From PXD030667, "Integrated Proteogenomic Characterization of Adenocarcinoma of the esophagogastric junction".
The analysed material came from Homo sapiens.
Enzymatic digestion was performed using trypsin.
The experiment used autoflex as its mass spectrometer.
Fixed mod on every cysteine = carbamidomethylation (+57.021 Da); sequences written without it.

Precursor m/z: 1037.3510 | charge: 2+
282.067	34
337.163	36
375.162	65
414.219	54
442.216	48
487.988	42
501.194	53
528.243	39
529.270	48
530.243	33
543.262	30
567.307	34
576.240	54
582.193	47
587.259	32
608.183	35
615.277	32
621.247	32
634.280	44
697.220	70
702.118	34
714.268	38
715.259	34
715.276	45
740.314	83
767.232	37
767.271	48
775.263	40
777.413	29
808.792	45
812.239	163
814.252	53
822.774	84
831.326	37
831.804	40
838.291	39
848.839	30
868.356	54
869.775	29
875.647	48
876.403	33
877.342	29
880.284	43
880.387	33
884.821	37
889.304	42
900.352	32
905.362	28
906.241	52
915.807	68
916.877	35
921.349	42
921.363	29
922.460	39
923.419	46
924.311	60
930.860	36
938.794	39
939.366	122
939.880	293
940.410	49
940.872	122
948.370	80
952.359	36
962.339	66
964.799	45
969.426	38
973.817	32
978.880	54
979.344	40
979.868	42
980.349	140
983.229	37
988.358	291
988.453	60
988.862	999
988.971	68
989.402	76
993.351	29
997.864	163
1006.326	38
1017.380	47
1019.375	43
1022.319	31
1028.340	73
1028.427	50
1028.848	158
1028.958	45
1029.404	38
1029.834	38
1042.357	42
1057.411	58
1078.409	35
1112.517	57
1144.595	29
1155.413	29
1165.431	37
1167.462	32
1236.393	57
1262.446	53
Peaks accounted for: p-H3PO4 2+ = 988.36; b6 = 812.24; p-NH3 2+ = 1028.85; y6 = 740.31; p-H2O 2+ = 1028.34; b5 = 697.22; b10-H3PO4 = 1236.39; y10 = 1262.45; b4 = 582.19; y4 = 528.24; b6-H3PO4 = 714.27
Proposed sequence: RES[Phospho]EDDPES[Phospho]EPDDHEK - 0.90
Chemical formula: C75H114N22O43P2
Cleavages seen: 5 of 15
Protein match: Intron Large complex component GCFC2 (GCFC2, P16383)
Protein positions: 172-187
Observed mass: 2072.687 Da